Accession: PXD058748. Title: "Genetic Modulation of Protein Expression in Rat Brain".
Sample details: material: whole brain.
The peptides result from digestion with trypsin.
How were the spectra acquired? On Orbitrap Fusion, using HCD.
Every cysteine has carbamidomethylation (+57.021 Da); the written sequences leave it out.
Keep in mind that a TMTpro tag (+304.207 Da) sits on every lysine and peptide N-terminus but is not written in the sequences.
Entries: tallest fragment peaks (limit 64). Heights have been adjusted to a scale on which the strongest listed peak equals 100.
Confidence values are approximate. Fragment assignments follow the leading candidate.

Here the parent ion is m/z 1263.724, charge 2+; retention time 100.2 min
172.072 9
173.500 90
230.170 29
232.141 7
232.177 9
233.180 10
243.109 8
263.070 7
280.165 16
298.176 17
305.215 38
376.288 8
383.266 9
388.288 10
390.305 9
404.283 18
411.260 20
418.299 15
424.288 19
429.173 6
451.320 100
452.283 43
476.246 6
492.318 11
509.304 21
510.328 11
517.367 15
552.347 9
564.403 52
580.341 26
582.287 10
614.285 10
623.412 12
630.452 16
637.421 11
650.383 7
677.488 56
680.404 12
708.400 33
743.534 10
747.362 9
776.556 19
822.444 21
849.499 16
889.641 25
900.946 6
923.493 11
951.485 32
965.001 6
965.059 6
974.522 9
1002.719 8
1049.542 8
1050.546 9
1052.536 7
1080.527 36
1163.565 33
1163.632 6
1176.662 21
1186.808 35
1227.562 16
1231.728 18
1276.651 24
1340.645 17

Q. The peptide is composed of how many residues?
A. Number of residues: 17.

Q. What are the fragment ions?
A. y1 = 451.320 | y3 = 677.488 | y2 = 564.403 | b1 = 452.283 | intact tag = 305.215 | b7 = 1080.527 | y8 = 1186.808 | b8-CH4SO = 1163.565 | b4 = 708.400 | b6 = 951.485 | b3 = 580.341 | y5 = 889.641 | b9-CH4SO = 1276.651 | b5 = 822.444 | b2 = 509.304 | internal LPSI = 411.260 | a1 = 424.288 | y4 = 776.556 | parent-CH4SO 2+ = 1231.728 | internal LPS = 298.176 | b9 = 1340.645 | b8 = 1227.562 | internal LPS-H2O = 280.165 | a4 = 680.404 | internal PSILVL = 623.412 | a6 = 923.493 | internal PSILV = 510.328 | a3 = 552.347 | internal QN = 243.109 | y6 = 1002.719 | a7 = 1052.536 | y14-H2O 2+ = 965.059

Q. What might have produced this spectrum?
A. FGAQNEEM(ox)LPSILVLLK
How sure: very strong, 99%
Competing matches: none